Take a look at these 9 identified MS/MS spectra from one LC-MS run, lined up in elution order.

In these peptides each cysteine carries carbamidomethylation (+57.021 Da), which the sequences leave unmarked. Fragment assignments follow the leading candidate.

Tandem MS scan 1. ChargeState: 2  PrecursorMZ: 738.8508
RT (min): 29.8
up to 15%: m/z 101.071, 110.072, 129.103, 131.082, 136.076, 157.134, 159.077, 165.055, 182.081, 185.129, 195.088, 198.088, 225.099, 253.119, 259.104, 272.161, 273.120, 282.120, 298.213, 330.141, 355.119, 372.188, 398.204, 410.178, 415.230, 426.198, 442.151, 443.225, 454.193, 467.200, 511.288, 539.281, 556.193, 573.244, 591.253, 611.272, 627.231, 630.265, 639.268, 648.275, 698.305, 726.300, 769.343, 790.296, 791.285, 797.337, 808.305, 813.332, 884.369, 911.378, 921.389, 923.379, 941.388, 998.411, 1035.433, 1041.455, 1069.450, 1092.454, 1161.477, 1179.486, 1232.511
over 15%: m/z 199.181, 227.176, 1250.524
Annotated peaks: y1 +Y at 182.081; y2 +A at 253.119; y5 +SGG at 454.193; y6 +H at 591.253; y7 +G at 648.275; y8 +C at 808.305; y9 +L at 921.389; y10 +N at 1035.433; y11 +G at 1092.454; y12 +S at 1179.486; y13 +A at 1250.524; b2 +II at 227.176; b3 +A at 298.213; y6-H2O at 573.244; y7-H2O at 630.265; y8-H2O at 790.296; y12-H2O at 1161.477; y13-H2O at 1232.511; b6-NH3 at 539.281; a2 at 199.181; internal AS-CO at 131.082; internal IA-CO at 157.134; internal AS at 159.077; internal IA at 185.129; internal GH at 195.088; internal HS at 225.099; internal SGN at 259.104; internal IAS at 272.161; internal SGGA at 273.120; internal GHS at 282.120; internal ASGN at 330.141; internal CGH at 355.119; internal SGNL at 372.188; internal CGHS at 442.151; immonium H at 110.072; immonium Y at 136.076
Candidates: {"IIASGNLCGHSGGAY": "99%"}
Chemical formula: C62H97N19O21S
Calculated monoisotopic mass: 1475.6827 Da
Intensity explained: 79%
Backbone bonds with an ion: 11 of 14
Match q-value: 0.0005
Cleavage: one end was not made by the enzyme
Residues whose order the peaks leave open: S11-G13

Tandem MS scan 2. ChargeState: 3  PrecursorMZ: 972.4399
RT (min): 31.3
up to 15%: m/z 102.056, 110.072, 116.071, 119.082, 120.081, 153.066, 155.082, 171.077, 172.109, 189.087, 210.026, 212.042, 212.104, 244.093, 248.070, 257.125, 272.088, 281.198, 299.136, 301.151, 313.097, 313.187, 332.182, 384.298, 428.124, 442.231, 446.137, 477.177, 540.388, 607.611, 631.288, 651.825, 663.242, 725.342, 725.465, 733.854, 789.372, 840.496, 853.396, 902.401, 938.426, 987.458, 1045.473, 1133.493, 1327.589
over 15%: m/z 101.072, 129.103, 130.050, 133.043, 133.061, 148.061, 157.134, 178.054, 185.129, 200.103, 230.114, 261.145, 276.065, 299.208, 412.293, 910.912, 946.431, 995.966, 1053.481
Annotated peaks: y1 +E at 148.061; y2 +L at 261.145; y3 +A at 332.182; b3 +KAV at 299.208; b4 +I at 412.293; b5 +K at 540.388; b7 +NA at 725.465; b8 +D at 840.496; b12^2+ at 651.825; b13^2+ +M(ox) at 725.342; b14^2+ +Q at 789.372; b15^2+ +Q at 853.396; b16^2+ +D at 910.912; b17^2+ +A at 946.431; b18^2+ +V at 995.966; b19^2+ +D at 1053.481; b20^2+ +C at 1133.493; y1-H2O at 130.050; y4-H2O at 442.231; b3-H2O at 281.198; b16-NH3^2+ at 902.401; b18-NH3^2+ at 987.458; a4 at 384.298; internal AL-CO at 157.134; internal ST-H2O at 171.077; internal QA-CO at 172.109; internal AL at 185.129; internal ST at 189.087; internal QA at 200.103; internal TQ-H2O at 212.104; internal TQ at 230.114; internal QD at 244.093; internal CS at 248.070; internal QQ at 257.125; internal DC at 276.065; internal TQA at 301.151; internal QAL at 313.187; internal CSTQ at 477.177; immonium Q at 101.072; immonium E at 102.056; immonium C(cam) at 133.043
Candidates: {"KAVIKNADMSEDM(ox)QQDAVDCSTQALE picked at isotope +2": "90%", "KAVIKNADM(ox)SEDMQQDAVDCSTQALE picked at isotope +2": "10%"}
Positional isomers that this scan does not fully resolve.
Chemical formula: C116H193N33O48S3
Calculated monoisotopic mass: 2912.2838 Da
Intensity explained: 73%
Backbone bonds with an ion: 17 of 25
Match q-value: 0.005
Residues whose order the peaks leave open: K1-V3, N6-A7, M9-D12, S21-Q23

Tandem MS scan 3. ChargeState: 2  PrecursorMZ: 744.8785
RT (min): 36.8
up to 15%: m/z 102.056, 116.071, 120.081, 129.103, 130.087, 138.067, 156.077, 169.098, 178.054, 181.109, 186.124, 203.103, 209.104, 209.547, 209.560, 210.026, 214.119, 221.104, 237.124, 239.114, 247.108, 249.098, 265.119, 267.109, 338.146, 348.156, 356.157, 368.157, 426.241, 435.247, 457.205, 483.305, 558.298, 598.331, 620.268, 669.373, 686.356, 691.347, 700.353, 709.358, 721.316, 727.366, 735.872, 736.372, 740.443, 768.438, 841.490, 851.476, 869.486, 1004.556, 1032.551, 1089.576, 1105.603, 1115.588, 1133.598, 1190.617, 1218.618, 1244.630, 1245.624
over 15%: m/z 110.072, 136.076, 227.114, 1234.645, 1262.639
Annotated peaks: y2 +HA at 227.114; y3 +E at 356.157; y4 +T at 457.205; y5 +Y at 620.268; y6 +T at 721.316; b2 +NV at 214.119; b4 +IR at 483.305; b5 +D at 598.331; b6 +A at 669.373; b7 +V at 768.438; b8 +T at 869.486; b8^2+ at 435.247; b9 +Y at 1032.551; b10 +T at 1133.598; b11 +E at 1262.639; b12^2+ +H at 700.353; y2-H2O at 209.104; y3-H2O at 338.146; b8-H2O at 851.476; b8-H2O^2+ at 426.241; b10-H2O at 1115.588; b10-H2O^2+ at 558.298; b11-H2O at 1244.630; b11-NH3 at 1245.624; b12-H2O^2+ at 691.347; a2 at 186.124; a7 at 740.443; a8 at 841.490; a9 at 1004.556; a10 at 1105.603; a11 at 1234.645; p-H2O^2+ at 735.872; internal TY-CO at 237.124; internal EH-CO at 239.114; internal TY-H2O at 247.108; internal EH-H2O at 249.098; internal TY at 265.119; internal EH at 267.109; internal TEH at 368.157; immonium E at 102.056; immonium H at 110.072; immonium Y at 136.076; p-H2O^2+ iso1 at 736.372
Candidates: {"NVIRDAVTYTEHA": "99%"}
Chemical formula: C64H101N19O22
Calculated monoisotopic mass: 1487.7369 Da
Intensity explained: 85%
Backbone bonds with an ion: 10 of 12
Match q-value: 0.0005
Cleavage: one end was not made by the enzyme
Residues whose order the peaks leave open: N1-V2, I3-R4

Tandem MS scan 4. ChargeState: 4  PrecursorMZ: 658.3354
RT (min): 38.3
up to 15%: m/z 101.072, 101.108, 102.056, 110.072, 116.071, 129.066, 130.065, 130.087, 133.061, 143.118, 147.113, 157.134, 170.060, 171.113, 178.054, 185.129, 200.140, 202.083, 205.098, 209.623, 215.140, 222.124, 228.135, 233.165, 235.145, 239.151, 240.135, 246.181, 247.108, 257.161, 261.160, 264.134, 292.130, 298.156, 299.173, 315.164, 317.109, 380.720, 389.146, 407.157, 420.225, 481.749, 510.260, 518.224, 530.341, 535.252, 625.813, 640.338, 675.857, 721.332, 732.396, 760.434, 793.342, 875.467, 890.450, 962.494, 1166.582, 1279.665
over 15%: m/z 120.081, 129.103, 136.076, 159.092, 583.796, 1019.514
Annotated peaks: y1 +K at 147.113; y2 +V at 246.181; y4 +RQ at 530.341; y6 +TE at 760.434; y6^2+ at 380.720; y7 +D at 875.467; y8 +S at 962.494; y8^2+ at 481.749; y9 +G at 1019.514; y9^2+ at 510.260; y10 +F at 1166.582; y10^2+ at 583.796; y11 +L at 1279.665; y11^2+ at 640.338; y12^2+ +A at 675.857; y13^2+ +L at 732.396; y16^2+ +DSN at 890.450; y21^4+ at 625.813; b2 +KQ at 257.161; b3 +Y at 420.225; b4 +D at 535.252; b5 +W at 721.332; y1-H2O at 129.103; y1-NH3 at 130.087; b2-H2O at 239.151; b2-NH3 at 240.135; b4-NH3 at 518.224; a1 at 101.108; internal LA-CO at 157.134; internal LA at 185.129; internal NL-CO at 200.140; internal SN at 202.083; internal FG at 205.098; internal NL at 228.135; internal LF-CO at 233.165; internal LF at 261.160; internal QY-CO at 264.134; internal QY at 292.130; internal NLA at 299.173; internal SNL at 315.164; internal DSN at 317.109; internal QYD at 407.157; immonium Q at 101.072; immonium E at 102.056; immonium F at 120.081; immonium Y at 136.076; immonium W at 159.092
Candidates: {"KQYDWKDSNLALFGSDTERQVK picked at isotope +2": "99%"}
Chemical formula: C116H178N32O38
Calculated monoisotopic mass: 2627.2980 Da
Intensity explained: 87%
Backbone bonds with an ion: 17 of 21
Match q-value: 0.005
Residues whose order the peaks leave open: D7-N9, T17-E18, R19-Q20

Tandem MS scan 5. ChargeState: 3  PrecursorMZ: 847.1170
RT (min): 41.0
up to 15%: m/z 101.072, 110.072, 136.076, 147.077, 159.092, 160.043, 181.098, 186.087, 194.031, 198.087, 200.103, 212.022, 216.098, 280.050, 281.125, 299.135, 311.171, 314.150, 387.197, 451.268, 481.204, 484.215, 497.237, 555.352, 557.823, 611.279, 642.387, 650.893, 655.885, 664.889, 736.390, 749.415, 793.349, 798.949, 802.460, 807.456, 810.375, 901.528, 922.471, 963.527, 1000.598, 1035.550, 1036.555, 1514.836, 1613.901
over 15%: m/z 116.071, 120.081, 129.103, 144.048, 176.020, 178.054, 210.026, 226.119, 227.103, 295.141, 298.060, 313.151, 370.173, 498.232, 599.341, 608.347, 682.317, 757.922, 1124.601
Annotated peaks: y1 +P at 116.071; b7 at 802.460; b8 +V at 901.528; b8^2+ at 451.268; b9 +V at 1000.598; b10^2+ +N at 557.823; b11^2+ +T at 608.347; b12^2+ +I at 664.889; b14 +GE at 1514.836; b14^2+ at 757.922; b15 +V at 1613.901; b15^2+ at 807.456; b18^2+ +PTN at 963.527; y2-H2O at 226.119; y2-NH3 at 227.103; y5-H2O at 498.232; y8-H2O at 810.375; b11-H2O^2+ at 599.341; b12-H2O^2+ at 655.885; b14-NH3^2+ at 749.415; b15-NH3^2+ at 798.949; internal NPS-H2O at 281.125; internal PTN-H2O at 295.141; internal NPS at 299.135; internal PTN at 313.151; internal PSNA at 370.173; internal PTNPS at 497.237; internal PTNPSN at 611.279; immonium Q at 101.072; immonium F at 120.081
Candidates: {"KVVRGFDVVNTIGEVPTNPSNAQP picked at isotope +1": "90%"}
Chemical formula: C111H180N32O36
Calculated monoisotopic mass: 2537.3238 Da
Intensity explained: 55%
Backbone bonds with an ion: 10 of 23
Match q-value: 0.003
Taxon: Macrostomum lignano
Residues whose order the peaks leave open: K1-D7, G13-E14, P16-N18, P19-Q23

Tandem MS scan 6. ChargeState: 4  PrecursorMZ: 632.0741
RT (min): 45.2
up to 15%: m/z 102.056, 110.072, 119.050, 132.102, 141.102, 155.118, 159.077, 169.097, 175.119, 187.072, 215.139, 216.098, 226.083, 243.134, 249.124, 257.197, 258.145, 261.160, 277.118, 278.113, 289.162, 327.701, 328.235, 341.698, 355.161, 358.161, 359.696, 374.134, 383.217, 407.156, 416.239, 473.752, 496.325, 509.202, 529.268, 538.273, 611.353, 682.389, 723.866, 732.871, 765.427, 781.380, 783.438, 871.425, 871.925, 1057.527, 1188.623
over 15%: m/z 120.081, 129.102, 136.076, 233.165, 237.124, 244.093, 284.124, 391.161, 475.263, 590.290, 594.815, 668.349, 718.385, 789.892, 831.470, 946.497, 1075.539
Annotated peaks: y1 +R at 175.119; y2 +N at 289.162; y4 +SV at 475.263; y5 +D at 590.290; y6 +K at 718.385; y6^2+ at 359.696; y7 +L at 831.470; y7^2+ at 416.239; y9 +ED at 1075.539; y9^2+ at 538.273; y10 +I at 1188.623; y10^2+ at 594.815; y11^2+ +F at 668.349; y12^2+ +E at 732.871; y14^2+ +YN at 871.425; b2 +KK at 257.197; b2^2+ at 129.102; b3 +A at 328.235; b5 +PA at 496.325; b6 +D at 611.353; b7 +A at 682.389; b7^2+ at 341.698; b8 +T at 783.438; b9 +Y at 946.497; b9^2+ at 473.752; b14^2+ at 789.892; y9-H2O at 1057.527; y9-H2O^2+ at 529.268; y12-H2O^2+ at 723.866; b8-H2O at 765.427; b8-H2O^2+ at 383.217; b14-NH3^2+ at 781.380; internal AP-CO at 141.102; internal AD-CO at 159.077; internal AP at 169.097; internal AD at 187.072; internal IE-CO at 215.139; internal NE-CO at 216.098; internal NE-H2O at 226.083; internal FI-CO at 233.165; internal IE at 243.134; internal NE at 244.093; internal EF-CO at 249.124; internal FI at 261.160; internal EF at 277.118; internal YN at 278.113; internal PAD at 284.124; internal APAD at 355.161; internal IED at 358.161; internal NEF at 391.161; internal YNE at 407.156; immonium E at 102.056; immonium F at 120.081; immonium Y at 136.076; y14^2+ iso1 at 871.925
Candidates: {"KKAPADATYNEFIEDLKDSVNR picked at isotope +1": "99%"}
Chemical formula: C110H174N30O38
Calculated monoisotopic mass: 2523.2605 Da
Intensity explained: 92%
Backbone bonds with an ion: 18 of 21
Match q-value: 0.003
Residues whose order the peaks leave open: P4-A5, S19-V20

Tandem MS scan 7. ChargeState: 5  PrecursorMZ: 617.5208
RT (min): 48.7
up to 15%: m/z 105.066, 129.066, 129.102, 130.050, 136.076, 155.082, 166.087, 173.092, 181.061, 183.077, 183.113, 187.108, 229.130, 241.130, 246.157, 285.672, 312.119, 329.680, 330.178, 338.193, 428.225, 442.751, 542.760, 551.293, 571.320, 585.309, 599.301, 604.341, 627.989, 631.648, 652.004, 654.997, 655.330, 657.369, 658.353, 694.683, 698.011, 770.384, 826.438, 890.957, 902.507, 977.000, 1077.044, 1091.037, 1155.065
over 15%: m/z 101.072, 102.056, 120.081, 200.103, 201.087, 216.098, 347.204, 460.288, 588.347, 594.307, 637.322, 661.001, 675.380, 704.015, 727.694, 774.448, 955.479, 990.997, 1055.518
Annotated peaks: y2 +RA at 246.157; y3 +T at 347.204; y4 +L at 460.288; y5 +Q at 588.347; y6 +S at 675.380; y6^2+ at 338.193; y7 +V at 774.448; y8 +Q at 902.507; b7^2+ at 428.225; b10^2+ +GGD at 542.760; b11^2+ +L at 599.301; b15^2+ at 826.438; b15^3+ at 551.293; b16^2+ +E at 890.957; b16^3+ at 594.307; b17^2+ +E at 955.479; b17^3+ at 637.322; b18^2+ +A at 990.997; b18^3+ at 661.001; b19^2+ +E at 1055.518; b19^3+ at 704.015; b20^2+ +A at 1091.037; b20^3+ at 727.694; b21^2+ +Q at 1155.065; b21^3+ at 770.384; y2-NH3 at 229.130; y3-NH3 at 330.178; y5-NH3 at 571.320; y5-H2O^2+ at 285.672; y6-H2O at 657.369; y6-NH3 at 658.353; y6-NH3^2+ at 329.680; y8-H2O^2+ at 442.751; y20-H2O^2+ at 1077.044; internal EA-CO at 173.092; internal EA-H2O at 183.077; internal VS at 187.108; internal AQ at 200.103; internal EA at 201.087; internal SQ at 216.098; immonium Q at 101.072; immonium E at 102.056
Candidates: {"KNRAQQEGGDLGRQLEEAEAQVSQLTRA picked at isotope +1": "99%"}
Chemical formula: C125H212N44O47
Calculated monoisotopic mass: 3081.5552 Da
Intensity explained: 86%
Backbone bonds with an ion: 15 of 27
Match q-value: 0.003
Residues whose order the peaks leave open: K1-E7, G8-D10, G12-L15, R27-A28

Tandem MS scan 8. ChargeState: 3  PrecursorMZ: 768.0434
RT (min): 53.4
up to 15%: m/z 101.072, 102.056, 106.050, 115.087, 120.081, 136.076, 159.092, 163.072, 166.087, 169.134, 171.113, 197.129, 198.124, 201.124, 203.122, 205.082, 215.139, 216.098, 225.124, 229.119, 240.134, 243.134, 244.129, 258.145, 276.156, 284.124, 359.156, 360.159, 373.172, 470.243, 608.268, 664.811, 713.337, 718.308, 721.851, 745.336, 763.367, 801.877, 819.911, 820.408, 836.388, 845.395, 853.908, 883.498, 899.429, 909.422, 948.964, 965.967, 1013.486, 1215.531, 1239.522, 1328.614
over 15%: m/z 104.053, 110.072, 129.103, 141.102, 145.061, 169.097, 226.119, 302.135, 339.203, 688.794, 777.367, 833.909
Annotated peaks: y1 +S at 106.050; y2 +G at 163.072; y3 +I at 276.156; b2 +KD at 244.129; b11 at 1215.531; b11^2+ at 608.268; b12 +L at 1328.614; b12^2+ at 664.811; b13^2+ +P at 713.337; b14^2+ +Q at 777.367; b15^2+ +L at 833.909; b16^2+ +M at 899.429; b17^2+ +V at 948.964; b18^2+ +E at 1013.486; y2-H2O at 145.061; y3-H2O at 258.145; b2-H2O at 226.119; b3-NH3 at 284.124; internal LPQ at 339.203; internal MVE at 360.159; internal PQLM at 470.243; immonium Q at 101.072; immonium E at 102.056; immonium M at 104.053; immonium H at 110.072; immonium F at 120.081
Candidates: {"KDGSGFIDEHELPQLMVEIGS picked at isotope +1": "99%"}
Chemical formula: C100H157N25O35S
Calculated monoisotopic mass: 2300.0995 Da
Intensity explained: 42%
Backbone bonds with an ion: 11 of 20
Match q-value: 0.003
Residues whose order the peaks leave open: K1-D2, G3-E11

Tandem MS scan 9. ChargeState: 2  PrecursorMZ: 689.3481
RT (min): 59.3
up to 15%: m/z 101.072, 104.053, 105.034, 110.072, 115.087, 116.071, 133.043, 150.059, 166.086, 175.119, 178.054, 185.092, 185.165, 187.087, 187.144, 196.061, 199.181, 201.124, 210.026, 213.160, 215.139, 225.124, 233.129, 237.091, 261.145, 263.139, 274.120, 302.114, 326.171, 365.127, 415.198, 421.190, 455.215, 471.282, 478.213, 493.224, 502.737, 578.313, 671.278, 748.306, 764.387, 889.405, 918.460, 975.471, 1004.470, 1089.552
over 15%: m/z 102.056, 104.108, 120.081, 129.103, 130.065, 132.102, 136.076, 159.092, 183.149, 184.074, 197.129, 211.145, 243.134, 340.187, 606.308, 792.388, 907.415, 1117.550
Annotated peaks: y1 +L at 132.102; y2 +E at 261.145; y4 +PI at 471.282; b4 at 493.224; b5 +L at 606.308; b6 +W at 792.388; b7 +D at 907.415; b8 +P at 1004.470; b8^2+ at 502.737; b9 +I at 1117.550; y2-H2O at 243.134; b7-H2O at 889.405; a5 at 578.313; a6 at 764.387; a9 at 1089.552; internal PI-CO at 183.149; internal PI at 211.145; internal WD-CO at 274.120; internal WD at 302.114; internal DPI at 326.171; internal PIE at 340.187; internal GCF at 365.127; internal LWD at 415.198; internal CFL at 421.190; internal DPIE at 455.215; internal GCFL at 478.213; immonium E at 102.056; immonium F at 120.081; immonium C(cam) at 133.043; immonium W at 159.092
Candidates: {"KGCFLWDPIEL": "99%"}
Chemical formula: C65H96N14O17S
Calculated monoisotopic mass: 1376.6799 Da
Intensity explained: 60%
Backbone bonds with an ion: 7 of 10
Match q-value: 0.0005
Taxon: Macrostomum lignano
Cleavage: one end was not made by the enzyme
Residues whose order the peaks leave open: K1-F4

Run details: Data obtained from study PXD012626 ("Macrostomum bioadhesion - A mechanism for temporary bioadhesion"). Sample organism: Macrostomum lignano. The study identifies the proteins behind temporary adhesion in the flatworm Macrostomum lignano. Adhesive footprints from intact and tail-amputated worms, deglycosylated tail tissue, and lectin PNA pull-downs with blocked-lectin controls were analysed by LC-MS/MS after digestion with different proteases. Sample details: strain: DV1; material: tail tissue; extract: deglycosylated. Digest: Lys-N. The spectra come from Q Exactive, and fragmentation was by HCD.